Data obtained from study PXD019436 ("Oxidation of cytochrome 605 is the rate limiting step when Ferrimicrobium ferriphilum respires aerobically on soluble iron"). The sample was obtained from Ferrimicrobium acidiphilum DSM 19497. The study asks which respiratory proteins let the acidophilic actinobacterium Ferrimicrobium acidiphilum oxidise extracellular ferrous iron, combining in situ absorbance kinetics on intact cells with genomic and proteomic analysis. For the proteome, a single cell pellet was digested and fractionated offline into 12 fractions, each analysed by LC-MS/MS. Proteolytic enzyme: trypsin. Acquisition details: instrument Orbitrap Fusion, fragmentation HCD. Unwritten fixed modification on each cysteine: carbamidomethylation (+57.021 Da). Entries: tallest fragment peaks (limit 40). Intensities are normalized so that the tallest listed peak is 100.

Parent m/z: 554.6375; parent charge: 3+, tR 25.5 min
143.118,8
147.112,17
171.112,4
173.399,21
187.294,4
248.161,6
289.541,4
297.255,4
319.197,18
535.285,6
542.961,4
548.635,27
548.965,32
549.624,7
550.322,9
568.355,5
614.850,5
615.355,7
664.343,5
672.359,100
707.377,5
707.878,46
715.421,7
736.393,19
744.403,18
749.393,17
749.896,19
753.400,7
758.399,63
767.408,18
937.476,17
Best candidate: RQVIAFLRDEDATK
Posterior probability: 99%
Runners-up: n/a
Elemental formula: C72H120N22O23 | Intensity explained: 76% | Cleavages seen: 8 of 13 | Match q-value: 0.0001 | From protein: Large ribosomal subunit protein bL17 (rplQ, A0A0D8FXQ4) | Protein's organism: Ferrimicrobium acidiphilum | Residues the ladder does not order: Q2-A5, L7-D9
Fragment annotation: y1 = 147.112, y2 = 248.161, y3 = 319.197, precursor-H2O+++ = 548.635, precursor-NH3+++ = 548.965, b9++ = 550.322, b5 = 568.355, b10++ = 614.850, b10++ M+1 = 615.355, b11++ = 672.359, b12++ = 707.878, b6 = 715.421, y13-H2O++ = 744.403, b13-H2O++ = 749.393, b13-NH3++ = 749.896, y13++ = 753.400, b13++ = 758.399